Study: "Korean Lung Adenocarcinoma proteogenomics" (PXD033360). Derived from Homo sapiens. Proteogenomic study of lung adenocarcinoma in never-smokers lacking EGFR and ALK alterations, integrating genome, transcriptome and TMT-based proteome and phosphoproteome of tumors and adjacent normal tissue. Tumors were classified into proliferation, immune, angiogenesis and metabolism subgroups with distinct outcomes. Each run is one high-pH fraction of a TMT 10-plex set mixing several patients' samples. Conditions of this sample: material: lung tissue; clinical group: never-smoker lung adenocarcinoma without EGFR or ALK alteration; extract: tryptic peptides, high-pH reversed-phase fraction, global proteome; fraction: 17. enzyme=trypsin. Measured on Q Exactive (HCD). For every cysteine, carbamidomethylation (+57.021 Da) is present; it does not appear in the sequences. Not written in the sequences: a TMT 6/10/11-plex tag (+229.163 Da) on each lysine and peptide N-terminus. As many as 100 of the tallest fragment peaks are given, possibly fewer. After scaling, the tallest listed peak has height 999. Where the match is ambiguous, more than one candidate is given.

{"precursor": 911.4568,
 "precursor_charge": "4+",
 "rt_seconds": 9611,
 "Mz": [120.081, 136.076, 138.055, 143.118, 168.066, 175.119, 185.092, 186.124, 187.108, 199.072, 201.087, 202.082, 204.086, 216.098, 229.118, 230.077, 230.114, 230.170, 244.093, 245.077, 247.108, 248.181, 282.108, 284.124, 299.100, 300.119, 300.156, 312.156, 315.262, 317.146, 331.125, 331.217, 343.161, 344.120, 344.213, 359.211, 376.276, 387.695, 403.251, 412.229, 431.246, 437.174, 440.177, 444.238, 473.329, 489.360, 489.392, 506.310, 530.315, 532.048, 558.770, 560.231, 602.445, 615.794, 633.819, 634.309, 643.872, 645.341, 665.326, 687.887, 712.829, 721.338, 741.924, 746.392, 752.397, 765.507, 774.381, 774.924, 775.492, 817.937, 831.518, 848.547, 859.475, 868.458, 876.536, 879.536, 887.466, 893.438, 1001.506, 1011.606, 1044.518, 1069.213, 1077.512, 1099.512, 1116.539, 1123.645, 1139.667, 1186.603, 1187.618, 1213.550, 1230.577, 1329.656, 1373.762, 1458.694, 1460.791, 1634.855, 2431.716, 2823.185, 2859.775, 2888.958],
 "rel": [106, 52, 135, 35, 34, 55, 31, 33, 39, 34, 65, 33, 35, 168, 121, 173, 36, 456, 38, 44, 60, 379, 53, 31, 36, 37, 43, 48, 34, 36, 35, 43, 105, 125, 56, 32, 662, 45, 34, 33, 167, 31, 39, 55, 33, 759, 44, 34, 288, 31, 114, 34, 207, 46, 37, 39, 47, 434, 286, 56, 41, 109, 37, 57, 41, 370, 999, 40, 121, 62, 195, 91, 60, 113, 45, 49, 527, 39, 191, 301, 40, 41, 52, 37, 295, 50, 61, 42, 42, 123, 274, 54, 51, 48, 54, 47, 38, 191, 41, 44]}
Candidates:
1) NSVDELNN[Deamidated]NVEAVSQTSSSSFQYM[Oxidation]YLLK: 98%
Formula: C152[13C]8H250N36[15N]2O56S; Theoretical neutral mass: 3641.7813 Da; Cleavages seen: 15 of 27; Species: Homo sapiens
Marked peaks: 120.081 imm F; 136.076 imm Y; 187.108 internal SV; 201.087 internal EA; 202.082 internal NN[Deamidated]-CO; 216.098 internal SQ; 229.118 internal VE; 230.077 internal NN[Deamidated]; 230.114 internal QT; 230.170 whole tag; 245.077 internal DE; 300.156 internal VEA; 317.146 internal SQT; 343.161 internal LNN[Deamidated]; 344.120 internal NN[Deamidated]N; 344.213 b1; 376.276 y1; 403.251 a2; 431.246 b2; 489.360 y2; 530.315 b3; 602.445 y3; 645.341 b4; 746.392 a5; 765.507 y4; 774.381 b5; 848.547 y5-CH4SO; 859.475 a6; 887.466 b6; 1001.506 b7; 1011.606 y6-CH4SO; 1099.512 b8-NH3; 1116.539 b8; 1139.667 y7-CH4SO; 1213.550 b9-NH3; 1230.577 b9; 1329.656 b10; 1373.762 y9-CH4SO; 1458.694 b11; 1460.791 y10-CH4SO; 1634.855 y12-CH4SO